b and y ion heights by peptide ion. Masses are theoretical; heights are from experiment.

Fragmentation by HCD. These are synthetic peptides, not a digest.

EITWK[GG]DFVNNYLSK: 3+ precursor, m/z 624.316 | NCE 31
1341.680 / 100 "y10"
1099.542 / 310 "y9"
984.515 / 150 "y8"
837.446 / 370 "y7"
814.907 / 290 "y12++"
764.383 / 320 "y11++"
738.378 / 999 "y6"
671.344 / 420 "y10++"
624.335 / 240 "y5"
510.292 / 140 "y4"
419.227 / 40 "y7++"
347.229 / 160 "y3"
344.182 / 40 "b3"
243.134 / 170 "b2"
234.145 / 260 "y2"
147.113 / 140 "y1"

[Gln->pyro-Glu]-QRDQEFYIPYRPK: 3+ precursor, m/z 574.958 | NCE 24
1063.484 / 90 "b8"
950.400 / 360 "b7"
936.530 / 30 "y7"
787.337 / 260 "b6"
773.467 / 60 "y6"
740.354 / 10 "b11++"
660.383 / 999 "y5"
640.269 / 110 "b5"
563.330 / 40 "y4"
542.303 / 10 "y8++"
532.246 / 30 "b8++"
475.704 / 140 "b7++"
394.172 / 100 "b6++"
387.237 / 70 "y6++"
330.695 / 460 "y5++"
320.638 / 20 "b5++"

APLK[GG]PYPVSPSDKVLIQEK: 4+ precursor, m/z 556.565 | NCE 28
1243.689 / 30 "y11"
1164.641 / 20 "b10"
1156.657 / 60 "y10"
1067.588 / 20 "b9"
1059.604 / 20 "y9"
980.556 / 40 "b8"
972.572 / 20 "y8"
857.545 / 30 "y7"
850.467 / 50 "y15++"
801.940 / 40 "y14++"
784.435 / 380 "b6"
729.451 / 50 "y6"
720.409 / 989 "y13++"
718.072 / 30 "y18+++"
685.721 / 20 "y17+++"
671.882 / 300 "y12++"
648.026 / 30 "y16+++"
630.382 / 100 "y5"
622.348 / 999 "y11++"
621.372 / 50 "b5"
578.832 / 500 "y10++"
567.314 / 30 "y15+++"
534.298 / 40 "b9++"
530.306 / 60 "y9++"
524.319 / 130 "b4"
517.298 / 60 "y4"
490.782 / 70 "b8++"
480.608 / 380 "y13+++"
441.248 / 250 "b7++"
429.276 / 20 "y7++"
415.235 / 50 "y11+++"
404.214 / 30 "y3"
392.721 / 160 "b6++"
386.224 / 50 "y10+++"
311.190 / 20 "b5++"
282.181 / 40 "b3"
276.155 / 30 "y2"
262.663 / 20 "b4++"
169.097 / 50 "b2"
147.113 / 30 "y1"

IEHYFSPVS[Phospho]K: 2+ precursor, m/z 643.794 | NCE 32
1044.455 / 30 "y8"
973.478 / 50 "b8"
907.396 / 30 "y7"
874.409 / 20 "b7"
777.357 / 250 "b6"
744.333 / 30 "y6"
690.325 / 120 "b5"
597.264 / 40 "y5"
543.256 / 280 "b4"
510.232 / 60 "y4"
437.708 / 30 "b7++"
380.193 / 999 "b3"
314.111 / 40 "y2"
243.134 / 160 "b2"
147.113 / 50 "y1"

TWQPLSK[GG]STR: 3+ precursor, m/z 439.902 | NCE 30
902.505 / 330 "y7"
805.453 / 370 "y6"
692.369 / 999 "y5"
605.337 / 250 "y4"
513.246 / 110 "b4"
451.756 / 709 "y7++"
416.193 / 230 "b3"
403.230 / 100 "y6++"
363.199 / 639 "y3"
346.688 / 170 "y5++"
303.172 / 50 "y4++"
288.134 / 529 "b2"
276.167 / 150 "y2"
175.119 / 190 "y1"

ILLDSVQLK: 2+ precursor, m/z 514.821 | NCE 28
915.551 / 170 "y8"
802.467 / 999 "y7"
689.383 / 290 "y6"
574.356 / 110 "y5"
487.324 / 20 "y4"
458.279 / 30 "y8++"
455.286 / 10 "b4"
401.737 / 30 "y7++"
388.255 / 30 "y3"
340.259 / 30 "b3"
260.197 / 20 "y2"
227.175 / 500 "b2"
147.113 / 10 "y1"

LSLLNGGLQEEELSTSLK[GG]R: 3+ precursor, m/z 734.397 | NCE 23
1305.664 / 50 "y10"
1283.648 / 160 "b12"
1176.622 / 60 "y9"
1154.605 / 50 "b11"
1047.579 / 110 "y8"
1044.550 / 250 "y18++"
1001.034 / 240 "y17++"
944.492 / 569 "y16++"
918.537 / 160 "y7"
896.520 / 50 "b9"
887.950 / 999 "y15++"
830.929 / 579 "y14++"
805.453 / 480 "y6"
802.418 / 150 "y13++"
773.907 / 40 "y12++"
768.461 / 40 "b8"
718.421 / 290 "y5"
717.365 / 120 "y11++"
655.377 / 30 "b7"
653.336 / 40 "y10++"
617.373 / 180 "y4"
598.356 / 40 "b6"
541.334 / 90 "b5"
530.341 / 100 "y3"
524.293 / 50 "y8++"
459.772 / 40 "y7++"
427.292 / 130 "b4"
417.257 / 100 "y2"
314.207 / 220 "b3"
201.123 / 190 "b2"
175.119 / 100 "y1"

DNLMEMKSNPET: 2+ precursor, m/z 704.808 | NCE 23
1289.550 / 30 "b11"
1179.538 / 80 "y10"
1066.454 / 529 "y9"
1063.455 / 430 "b9"
949.412 / 30 "b8"
935.414 / 679 "y8"
862.380 / 20 "b7"
806.371 / 360 "y7"
734.285 / 100 "b6"
675.331 / 190 "y6"
645.279 / 280 "b11++"
603.244 / 230 "b5"
590.273 / 100 "y10++"
580.757 / 90 "b10++"
547.236 / 20 "y5"
533.731 / 30 "y9++"
532.231 / 40 "b9++"
475.210 / 20 "b8++"
474.202 / 260 "b4"
460.204 / 40 "y4"
346.161 / 669 "y3"
343.161 / 999 "b3"
230.077 / 849 "b2"
120.066 / 70 "y1"